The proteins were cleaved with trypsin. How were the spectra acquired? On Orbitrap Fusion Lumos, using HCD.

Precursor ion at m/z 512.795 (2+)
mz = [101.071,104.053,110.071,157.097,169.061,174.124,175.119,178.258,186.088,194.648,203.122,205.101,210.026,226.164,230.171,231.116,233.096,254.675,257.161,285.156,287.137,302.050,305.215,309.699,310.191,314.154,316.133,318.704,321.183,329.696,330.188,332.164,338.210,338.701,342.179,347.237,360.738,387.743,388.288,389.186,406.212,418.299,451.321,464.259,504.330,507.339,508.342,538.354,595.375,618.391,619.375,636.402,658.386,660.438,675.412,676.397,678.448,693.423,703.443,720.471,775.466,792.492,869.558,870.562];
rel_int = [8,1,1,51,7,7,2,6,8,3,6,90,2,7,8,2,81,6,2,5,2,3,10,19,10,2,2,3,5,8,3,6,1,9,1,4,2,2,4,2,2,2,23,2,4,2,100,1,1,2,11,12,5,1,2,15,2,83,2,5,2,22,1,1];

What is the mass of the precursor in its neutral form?
1023.575 Da, the result of (m/z minus 1.00728) times 2.

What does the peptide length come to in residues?
It contains 7 residues.

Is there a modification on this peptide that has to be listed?
Yes. Mods: a TMTpro tag on K7.

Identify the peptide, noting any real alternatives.
TMVGQGK[+304.2071]
Certainty: very strong, 99%

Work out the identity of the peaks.
ion	m/z
imm(Q)	101.071
imm(M)	104.053
internal-VG	157.097
internal-GQ	186.088
internal-MV-CO	203.122
a2	205.101
internal-MV	231.116
b2	233.096
internal-VGQ	285.156
intact tag	305.215
b3-H2O	314.154
b3	332.164
y4-NH3^2	338.701
internal-VGQG	342.179
b4	389.186
y1	451.321
y2	508.342
y3-H2O	618.391
y3-NH3	619.375
y3	636.402
y4-H2O	675.412
y4-NH3	676.397
y4	693.423
y5-NH3	775.466
y5	792.492

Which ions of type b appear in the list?
b2, b3 and b4.

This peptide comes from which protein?
Delta-1-pyrroline-5-carboxylate dehydrogenase, mitochondrial (Aldh4a1, Q8CHT0), residues 146 to 152.